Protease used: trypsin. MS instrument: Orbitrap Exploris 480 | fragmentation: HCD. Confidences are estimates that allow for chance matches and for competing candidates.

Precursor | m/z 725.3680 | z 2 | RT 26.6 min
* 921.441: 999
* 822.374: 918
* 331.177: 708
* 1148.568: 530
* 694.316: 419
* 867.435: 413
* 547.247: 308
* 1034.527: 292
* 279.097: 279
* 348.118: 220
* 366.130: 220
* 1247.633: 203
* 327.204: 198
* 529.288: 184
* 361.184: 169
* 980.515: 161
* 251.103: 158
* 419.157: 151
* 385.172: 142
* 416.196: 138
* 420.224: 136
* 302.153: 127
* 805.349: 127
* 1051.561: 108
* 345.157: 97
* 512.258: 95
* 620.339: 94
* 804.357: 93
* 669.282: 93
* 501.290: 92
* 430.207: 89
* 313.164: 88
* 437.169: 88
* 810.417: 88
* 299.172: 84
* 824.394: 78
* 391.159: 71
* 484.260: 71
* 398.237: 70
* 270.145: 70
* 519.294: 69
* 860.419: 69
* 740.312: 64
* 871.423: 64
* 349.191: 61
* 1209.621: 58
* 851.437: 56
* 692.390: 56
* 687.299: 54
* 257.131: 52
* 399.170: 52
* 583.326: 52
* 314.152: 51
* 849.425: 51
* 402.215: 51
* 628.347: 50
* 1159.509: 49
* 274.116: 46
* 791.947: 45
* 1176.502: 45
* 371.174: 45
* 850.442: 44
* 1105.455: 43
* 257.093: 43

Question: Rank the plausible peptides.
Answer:
- AMVNLVQFGEGER (confidence 0.90)

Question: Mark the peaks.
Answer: 361.184 y(3); 547.247 y(5); 694.316 y(6); 822.374 y(7); 921.441 y(8); 1034.527 y(9); 1148.568 y(10); 1247.633 y(11); 302.153 b(3); 416.196 b(4); 628.347 b(6); 804.357 y(7)-H2O; 805.349 y(7)-NH3; 399.170 b(4)-NH3; 512.258 b(5)-NH3; 327.204 internal VNL; 345.157 internal MVN; 391.159 internal FGEG

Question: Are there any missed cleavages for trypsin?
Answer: No, none.

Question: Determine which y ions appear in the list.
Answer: y3, y5, y6, y7, y8, y9, y10 and y11.

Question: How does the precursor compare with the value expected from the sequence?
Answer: The theoretical m/z is 725.3614, which gives an error of +9.1 ppm.

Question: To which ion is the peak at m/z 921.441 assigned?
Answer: You are looking at y(8) at m/z 921.441, which corresponds to the last 8 residues (VQFGEGER), charge 1+.